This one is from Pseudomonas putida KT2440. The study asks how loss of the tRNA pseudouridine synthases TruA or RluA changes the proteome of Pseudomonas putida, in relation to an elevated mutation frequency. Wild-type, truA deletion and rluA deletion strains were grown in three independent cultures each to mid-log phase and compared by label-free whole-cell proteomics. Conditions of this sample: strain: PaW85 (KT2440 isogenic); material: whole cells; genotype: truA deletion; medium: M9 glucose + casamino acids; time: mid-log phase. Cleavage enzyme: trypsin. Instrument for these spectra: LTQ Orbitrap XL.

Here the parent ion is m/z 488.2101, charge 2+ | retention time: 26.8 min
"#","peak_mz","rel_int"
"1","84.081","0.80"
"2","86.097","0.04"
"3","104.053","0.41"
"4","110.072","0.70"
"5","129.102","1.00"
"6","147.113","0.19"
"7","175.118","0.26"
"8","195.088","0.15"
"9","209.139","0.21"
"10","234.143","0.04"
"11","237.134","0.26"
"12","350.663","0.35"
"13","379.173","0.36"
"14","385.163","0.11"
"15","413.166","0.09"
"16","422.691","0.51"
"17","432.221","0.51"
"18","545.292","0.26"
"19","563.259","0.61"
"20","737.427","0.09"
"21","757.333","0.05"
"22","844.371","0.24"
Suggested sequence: MSGHMGAER
Confidence: 0.99
Elemental formula: C37H62N14O13S2
Calculated mass: 974.4062 Da
Precursor error: -0.6 ppm
Share of listed intensity explained: 57%
Protein's organism: Pseudomonas putida
Residues whose order the peaks leave open: G6-E8
Ion assignments: 104.053 (M immonium), 110.072 (H immonium), 175.118 (y1+), 195.088 (internal-GH), 350.663 (y6++), 379.173 (y7++), 422.691 (y8++), 432.221 (y4+), 563.259 (y5+), 757.333 (y7+), 844.371 (y8+)